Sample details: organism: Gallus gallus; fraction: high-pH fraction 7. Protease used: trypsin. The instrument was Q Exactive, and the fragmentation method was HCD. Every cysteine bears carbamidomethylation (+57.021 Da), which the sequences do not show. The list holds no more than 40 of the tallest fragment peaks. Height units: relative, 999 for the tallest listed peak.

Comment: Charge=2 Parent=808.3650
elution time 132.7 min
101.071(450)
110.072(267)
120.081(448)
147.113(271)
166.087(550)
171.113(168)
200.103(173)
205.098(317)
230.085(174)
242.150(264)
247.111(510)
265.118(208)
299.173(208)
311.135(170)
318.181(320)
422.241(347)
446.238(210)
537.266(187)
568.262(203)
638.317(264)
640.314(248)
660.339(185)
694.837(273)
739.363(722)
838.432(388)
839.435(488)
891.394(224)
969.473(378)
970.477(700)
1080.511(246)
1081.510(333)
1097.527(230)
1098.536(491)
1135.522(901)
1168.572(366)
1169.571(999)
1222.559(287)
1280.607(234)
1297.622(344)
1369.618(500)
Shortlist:
- VM[+15.9949]FSPFGQIEECR 90%
Mods: oxidation on M2 | Calculated monoisotopic mass: 1614.7170 Da | Mass error: -1.0 ppm | Cleavages seen: 4 of 12 | Residues the ladder does not order: V1-M2, P5-F6, G7-R13
Matched peaks: 101.071 (immonium Q) | 120.081 (immonium F) | 247.111 (b2) | 299.173 (int. GQI) | 568.262 (y9^2+) | 891.394 (y7) | 1135.522 (y9) | 1222.559 (y10) | 1369.618 (y11)
Likely co-fragmented peptide: FGIQAQMVTTDFQK (2+), giving 147.113 (y1) | 205.098 (b2) | 318.181 (b3) | 422.241 (y3) | 446.238 (b4) | 537.266 (y4) | 638.317 (y5) | 739.363 (y6) | 838.432 (y7) | 969.473 (y8) | 1097.527 (y9) | 1168.572 (y10)